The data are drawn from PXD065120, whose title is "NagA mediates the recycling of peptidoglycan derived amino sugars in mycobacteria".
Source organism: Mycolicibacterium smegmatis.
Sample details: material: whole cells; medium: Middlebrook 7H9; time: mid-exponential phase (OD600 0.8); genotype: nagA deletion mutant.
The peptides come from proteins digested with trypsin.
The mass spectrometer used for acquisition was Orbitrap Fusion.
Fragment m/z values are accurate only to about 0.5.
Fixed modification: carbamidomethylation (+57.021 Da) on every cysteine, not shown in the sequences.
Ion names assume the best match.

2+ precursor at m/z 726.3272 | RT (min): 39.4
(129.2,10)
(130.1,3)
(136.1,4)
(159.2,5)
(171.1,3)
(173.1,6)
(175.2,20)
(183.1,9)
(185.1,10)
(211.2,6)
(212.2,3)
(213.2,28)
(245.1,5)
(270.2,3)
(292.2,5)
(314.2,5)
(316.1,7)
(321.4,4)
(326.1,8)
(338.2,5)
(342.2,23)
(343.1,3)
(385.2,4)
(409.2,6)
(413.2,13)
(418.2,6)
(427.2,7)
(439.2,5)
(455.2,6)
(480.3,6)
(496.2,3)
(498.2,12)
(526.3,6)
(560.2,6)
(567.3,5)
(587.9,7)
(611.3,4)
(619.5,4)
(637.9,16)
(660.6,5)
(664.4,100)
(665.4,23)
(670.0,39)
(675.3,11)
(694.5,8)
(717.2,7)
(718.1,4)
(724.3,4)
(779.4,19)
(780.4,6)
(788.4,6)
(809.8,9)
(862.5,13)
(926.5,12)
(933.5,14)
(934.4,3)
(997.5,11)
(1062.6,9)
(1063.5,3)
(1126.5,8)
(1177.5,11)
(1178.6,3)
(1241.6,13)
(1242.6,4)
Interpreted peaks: 175.2 y1, 338.2 y2, 409.2 y3, 480.3 y4, 567.3 y5, 664.4 y6, 779.4 y7, 926.5 y8, 997.5 y9, 1126.5 y10, 1241.6 y11, 670.0 y12++, 211.2 b2, 326.1 b3, 455.2 b4, 526.3 b5, 788.4 b7, 183.1 a2, 427.2 a4, 498.2 a5, 136.1 immonium Y, 665.4 y6 M+1, 780.4 y7 M+1, 1242.6 y11 M+1
Top candidate: LPDEAM(+15.99)DPSAAYR - 99%
Calculated monoisotopic mass: 1450.6398 Da; Intensity explained: 53%; Bonds covered: 12 of 12; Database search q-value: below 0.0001; Stretches of unproven order: none